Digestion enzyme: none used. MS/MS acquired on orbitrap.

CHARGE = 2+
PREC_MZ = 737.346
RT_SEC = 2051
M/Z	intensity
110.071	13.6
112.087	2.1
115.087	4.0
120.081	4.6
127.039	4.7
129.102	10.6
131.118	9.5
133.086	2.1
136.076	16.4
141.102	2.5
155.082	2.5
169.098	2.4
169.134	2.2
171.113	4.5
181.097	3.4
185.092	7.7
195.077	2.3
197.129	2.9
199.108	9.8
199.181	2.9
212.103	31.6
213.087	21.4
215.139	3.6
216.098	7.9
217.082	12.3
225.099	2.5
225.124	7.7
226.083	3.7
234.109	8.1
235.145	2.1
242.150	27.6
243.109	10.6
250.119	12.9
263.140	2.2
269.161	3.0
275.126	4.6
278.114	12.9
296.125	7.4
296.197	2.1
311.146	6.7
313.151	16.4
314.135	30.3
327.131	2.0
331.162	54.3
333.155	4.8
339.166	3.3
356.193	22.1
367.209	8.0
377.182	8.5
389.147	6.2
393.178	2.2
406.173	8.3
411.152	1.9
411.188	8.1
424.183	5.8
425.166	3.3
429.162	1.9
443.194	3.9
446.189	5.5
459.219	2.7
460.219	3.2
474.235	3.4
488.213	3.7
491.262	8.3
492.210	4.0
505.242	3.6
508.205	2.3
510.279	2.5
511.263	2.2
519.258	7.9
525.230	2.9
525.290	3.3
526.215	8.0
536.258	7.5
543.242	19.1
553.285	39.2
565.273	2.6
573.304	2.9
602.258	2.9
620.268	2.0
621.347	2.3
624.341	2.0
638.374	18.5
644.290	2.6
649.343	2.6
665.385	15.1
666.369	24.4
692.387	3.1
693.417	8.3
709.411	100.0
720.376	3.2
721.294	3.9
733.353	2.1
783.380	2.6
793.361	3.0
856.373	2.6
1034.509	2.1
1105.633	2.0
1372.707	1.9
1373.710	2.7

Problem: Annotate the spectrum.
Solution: 331.162 (y3); 314.135 (y3-NH3); 242.150 (b2); 356.193 (b3); 543.242 (y5); 136.076 (Y immonium); 313.151 (y3-H2O); 217.082 (y2-NH3); 377.182 (internal-NYV); 491.262 (a4); 406.173 (internal-QNY); 234.109 (y2); 411.188 (internal-DPTP); 526.215 (y5-NH3); 519.258 (b4); 216.098 (y2-H2O); 225.124 (b2-NH3); 424.183 (internal-PDPN); 446.189 (y4); 492.210 (internal-NYVD); 505.242 (internal-QNYV); 339.166 (b3-NH3); 525.230 (y5-H2O); 644.290 (y6); 856.373 (y8); 733.353 (b6); 327.131 (internal-DPN); 429.162 (y4-NH3)

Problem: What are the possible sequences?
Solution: IQNYVDPTPDPNT, probability 99%

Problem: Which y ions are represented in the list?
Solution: y2, y3, y4, y5, y6 and y8.

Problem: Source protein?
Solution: Synaptogyrin-2 (SYNGR2, O43760), residues 178 to 190.

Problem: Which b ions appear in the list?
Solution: b2, b3, b4 and b6.